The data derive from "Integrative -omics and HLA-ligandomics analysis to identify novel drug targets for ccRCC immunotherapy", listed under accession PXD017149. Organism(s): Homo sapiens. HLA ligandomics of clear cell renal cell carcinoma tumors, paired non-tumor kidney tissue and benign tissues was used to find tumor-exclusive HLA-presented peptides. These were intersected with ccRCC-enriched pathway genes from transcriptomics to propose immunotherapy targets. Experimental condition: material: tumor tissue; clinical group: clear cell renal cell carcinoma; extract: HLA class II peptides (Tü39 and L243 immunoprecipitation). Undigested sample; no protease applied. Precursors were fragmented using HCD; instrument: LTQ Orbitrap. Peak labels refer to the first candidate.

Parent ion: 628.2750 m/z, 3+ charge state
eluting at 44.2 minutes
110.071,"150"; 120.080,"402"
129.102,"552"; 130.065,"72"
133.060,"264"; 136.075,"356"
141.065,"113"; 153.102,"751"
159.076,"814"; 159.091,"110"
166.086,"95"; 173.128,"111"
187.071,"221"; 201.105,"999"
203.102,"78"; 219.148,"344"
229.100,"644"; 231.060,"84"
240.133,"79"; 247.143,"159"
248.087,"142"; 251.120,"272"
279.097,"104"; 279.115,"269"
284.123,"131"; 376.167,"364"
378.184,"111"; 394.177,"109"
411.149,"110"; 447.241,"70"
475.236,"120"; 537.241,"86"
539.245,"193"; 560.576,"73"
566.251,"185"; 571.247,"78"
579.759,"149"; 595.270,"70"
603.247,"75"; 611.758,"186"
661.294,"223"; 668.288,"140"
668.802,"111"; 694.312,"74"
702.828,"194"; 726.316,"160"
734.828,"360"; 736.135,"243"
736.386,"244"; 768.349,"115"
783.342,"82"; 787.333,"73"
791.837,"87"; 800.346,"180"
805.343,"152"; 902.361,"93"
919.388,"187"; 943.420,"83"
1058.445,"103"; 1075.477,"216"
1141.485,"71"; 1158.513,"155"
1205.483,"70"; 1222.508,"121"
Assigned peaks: 133.060 = y1+ | 248.087 = y2+ | 411.149 = y3+ | 539.245 = y4+ | 668.288 = y5+ | 805.343 = y6+ | 919.388 = y7+ | 1075.477 = y9+ | 1222.508 = y10+ | 611.758 = y10++ | 734.828 = y12++ | 800.346 = y13++ | 566.251 = y14+++ | 187.071 = b2+ | 284.123 = b3+ | 661.294 = b6+ | 231.060 = y2-NH3+ | 787.333 = y6-H2O+ | 902.361 = y7-NH3+ | 1058.445 = y9-NH3+ | 1158.513 = y10-CH4SO+ | 1205.483 = y10-NH3+ | 579.759 = y10-CH4SO++ | 603.247 = y10-NH3++ | 702.828 = y12-CH4SO++ | 726.316 = y12-NH3++ | 768.349 = y13-CH4SO++ | 791.837 = y13-NH3++ | 159.076 = a2+ | 201.105 = PM-CO internal | 219.148 = FV-CO internal | 229.100 = PM internal | 247.143 = FV internal | 251.120 = MF-CO internal | 279.097 = YD internal | 279.115 = MF internal | 376.167 = PMF internal | 378.184 = MFV internal | 394.177 = FVM(ox) internal | 475.236 = PMFV internal | 110.071 = imm(H) | 120.080 = imm(F) | 136.075 = imm(Y)
Shortlist:
  DAPMFVM(ox)GVNHEKYDN - 99%
Modifications: oxidation on M7; Precursor error: +0.3 ppm; Bonds covered: 12 of 15; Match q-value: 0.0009; Protein: Glyceraldehyde-3-phosphate dehydrogenase (GAPDH, P04406); Position in protein: 127-142; Taxon: Homo sapiens; Precursor neutral mass: 1881.803 Da